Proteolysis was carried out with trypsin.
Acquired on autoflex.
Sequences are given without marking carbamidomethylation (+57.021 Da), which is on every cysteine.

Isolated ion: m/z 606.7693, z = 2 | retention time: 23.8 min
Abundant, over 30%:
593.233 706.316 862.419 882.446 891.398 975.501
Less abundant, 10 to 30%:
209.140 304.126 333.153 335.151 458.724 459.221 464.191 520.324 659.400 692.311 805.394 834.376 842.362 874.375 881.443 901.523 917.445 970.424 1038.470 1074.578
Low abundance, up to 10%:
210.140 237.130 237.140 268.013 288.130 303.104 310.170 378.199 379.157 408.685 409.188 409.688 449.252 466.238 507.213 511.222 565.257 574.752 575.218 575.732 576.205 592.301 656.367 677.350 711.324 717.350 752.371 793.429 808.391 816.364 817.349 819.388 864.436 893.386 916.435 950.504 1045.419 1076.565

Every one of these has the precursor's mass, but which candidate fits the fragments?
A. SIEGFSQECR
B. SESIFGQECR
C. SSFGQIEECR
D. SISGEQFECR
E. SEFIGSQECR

It's C: SSFGQIEECR. The b and y ion matches total 2 for A, 2 for B, 9 for C, 2 for D and 2 for E.

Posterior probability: 99%
Annotated peaks: y2 +CR = 335.151, y3 +E = 464.191, y4 +E = 593.233, y5 +I = 706.316, y6 +Q = 834.376, y7 +G = 891.398, y8 +F = 1038.470, b4 = 379.157, b5 +Q = 507.213, y4-18 = 575.218, y4-17 = 576.205, y6-18 = 816.364, y6-17 = 817.349, y6-18^2+ = 408.685, y7-17 = 874.375, y8-17^2+ = 511.222, b3-18 = 304.126, internal FGQ = 333.153